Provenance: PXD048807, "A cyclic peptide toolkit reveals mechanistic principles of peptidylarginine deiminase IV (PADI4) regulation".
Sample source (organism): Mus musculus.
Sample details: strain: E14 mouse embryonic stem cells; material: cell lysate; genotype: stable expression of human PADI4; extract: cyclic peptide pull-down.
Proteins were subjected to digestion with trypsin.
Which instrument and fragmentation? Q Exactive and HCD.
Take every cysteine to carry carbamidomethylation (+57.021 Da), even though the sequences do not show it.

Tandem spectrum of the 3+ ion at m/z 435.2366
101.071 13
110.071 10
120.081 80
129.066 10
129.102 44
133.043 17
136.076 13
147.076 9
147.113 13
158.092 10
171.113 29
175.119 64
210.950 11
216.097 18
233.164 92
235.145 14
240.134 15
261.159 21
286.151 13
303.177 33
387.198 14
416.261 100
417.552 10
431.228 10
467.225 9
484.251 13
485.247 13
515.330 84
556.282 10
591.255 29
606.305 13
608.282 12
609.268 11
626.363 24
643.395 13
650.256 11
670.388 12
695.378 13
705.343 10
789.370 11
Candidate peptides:
#1 EKGSTASQVLQR, probable, 90%
Mods: none; Elemental formula: C53H94N18O20; Calculated monoisotopic mass: 1302.6892 Da; Error: -0.9 ppm; Cleavages seen: 4 of 11; Protein match: Solute carrier family 25 member 3 (Slc25a3, Q8VEM8); Location: 289-300; Order taken from the database: E1-Q8
Peak identities: 101.071 Imm-Q, 158.092 y1-NH3, 175.119 y1, 240.134 b2-H2O, 286.151 y2-NH3, 303.177 y2, 416.261 y3, 515.330 y4, 626.363 y5-NH3, 789.370 b8